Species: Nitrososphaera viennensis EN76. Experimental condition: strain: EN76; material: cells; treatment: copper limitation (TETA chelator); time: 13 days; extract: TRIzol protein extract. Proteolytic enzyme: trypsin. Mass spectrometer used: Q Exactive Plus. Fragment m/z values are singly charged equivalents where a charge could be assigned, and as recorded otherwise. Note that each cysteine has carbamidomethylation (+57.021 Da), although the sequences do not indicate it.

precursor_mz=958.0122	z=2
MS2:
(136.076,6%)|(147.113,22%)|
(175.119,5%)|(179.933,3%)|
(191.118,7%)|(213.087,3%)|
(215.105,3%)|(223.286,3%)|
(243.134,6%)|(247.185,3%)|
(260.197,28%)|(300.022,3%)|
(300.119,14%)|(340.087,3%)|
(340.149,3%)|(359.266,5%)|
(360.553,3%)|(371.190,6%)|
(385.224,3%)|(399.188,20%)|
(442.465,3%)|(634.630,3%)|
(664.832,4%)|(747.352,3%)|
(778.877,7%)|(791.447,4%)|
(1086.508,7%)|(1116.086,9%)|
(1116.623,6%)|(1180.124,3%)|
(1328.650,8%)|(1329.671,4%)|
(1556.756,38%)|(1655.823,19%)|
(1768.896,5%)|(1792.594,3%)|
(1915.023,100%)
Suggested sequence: AFDEQRPLEIEIDVIK [90%]
Modifications: none; Mass error: +0.0 ppm; Explained intensity: 70%; Backbone bonds with an ion: 7 of 15; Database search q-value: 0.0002; Protein match: Exosome complex component Rrp42 (ecx2, A0A060HBQ2); Location: 33-48; Species: Nitrososphaera viennensis; Residues whose order the peaks leave open: A1-D3, E4-R6, P7-E9, I10-E11, I12-D13
Fragment matches: 147.113 y1; 191.118 a2; 243.134 int LE; 260.197 y2; 359.266 y3; 664.832 b11²⁺; 747.352 b6; 778.877 b13²⁺; 791.447 y13²⁺; 1086.508 b9; 1328.650 b11; 1556.756 b13; 1655.823 b14; 1768.896 b15; 1915.023 p